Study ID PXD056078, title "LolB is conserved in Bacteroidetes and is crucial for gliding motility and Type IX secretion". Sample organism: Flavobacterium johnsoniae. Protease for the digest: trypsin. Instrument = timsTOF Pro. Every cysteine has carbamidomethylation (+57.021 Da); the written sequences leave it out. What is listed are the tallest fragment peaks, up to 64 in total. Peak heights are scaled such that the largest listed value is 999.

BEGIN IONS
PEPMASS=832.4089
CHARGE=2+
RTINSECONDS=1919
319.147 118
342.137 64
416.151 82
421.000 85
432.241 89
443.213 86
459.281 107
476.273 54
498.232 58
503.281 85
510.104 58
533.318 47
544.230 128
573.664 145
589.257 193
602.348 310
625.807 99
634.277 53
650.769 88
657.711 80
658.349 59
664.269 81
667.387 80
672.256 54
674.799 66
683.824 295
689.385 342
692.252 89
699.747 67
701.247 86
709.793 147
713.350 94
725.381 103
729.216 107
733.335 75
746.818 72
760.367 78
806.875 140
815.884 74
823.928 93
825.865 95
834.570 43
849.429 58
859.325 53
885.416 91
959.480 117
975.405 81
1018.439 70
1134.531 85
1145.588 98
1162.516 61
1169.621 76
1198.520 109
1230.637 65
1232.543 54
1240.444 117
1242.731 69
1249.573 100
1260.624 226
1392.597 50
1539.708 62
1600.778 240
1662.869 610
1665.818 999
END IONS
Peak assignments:
ion	m/z
y4	432.241
y5	503.281
y6	602.348
y7	689.385
b8-NH3	859.325
b9	975.405
y11	1145.588
b12	1232.543
Top candidate: GFAENNNEVSVALDGK (probable, 90%)
Molecular formula: C70H110N20O27
Error: +11.0 ppm
Intensity explained: 14%
Bonds covered: 5 of 15